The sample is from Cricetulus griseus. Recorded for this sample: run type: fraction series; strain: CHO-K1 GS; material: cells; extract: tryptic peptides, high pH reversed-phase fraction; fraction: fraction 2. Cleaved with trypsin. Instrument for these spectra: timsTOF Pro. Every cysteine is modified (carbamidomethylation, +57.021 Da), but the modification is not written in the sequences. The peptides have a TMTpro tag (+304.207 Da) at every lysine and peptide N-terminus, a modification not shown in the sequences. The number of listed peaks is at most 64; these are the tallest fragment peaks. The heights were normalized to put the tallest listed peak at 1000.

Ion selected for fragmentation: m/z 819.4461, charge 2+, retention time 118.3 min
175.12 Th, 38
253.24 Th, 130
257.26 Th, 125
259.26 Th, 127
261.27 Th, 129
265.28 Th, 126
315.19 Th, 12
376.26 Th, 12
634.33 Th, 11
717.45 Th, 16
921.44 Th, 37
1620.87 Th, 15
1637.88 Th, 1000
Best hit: AILDSAETNLMR 90%
Molecular formula: C63[13C]7H121N17[15N]2O23S
Calculated mass: 1636.8779 Da
Protein: E3 ubiquitin/ISG15 ligase TRIM25 (Trim25, A0A8C2M594)
Protein positions: 246-257
Species: Cricetulus griseus
Observed mass: 1636.878 Da
Order not fixed by the main ion series: I2-D4, S5-E7, T8-M11
Assigned peaks:
y1: 175.12
y5: 634.33
y8: 921.44
b1: 376.26
b4: 717.45
precursor: 1637.88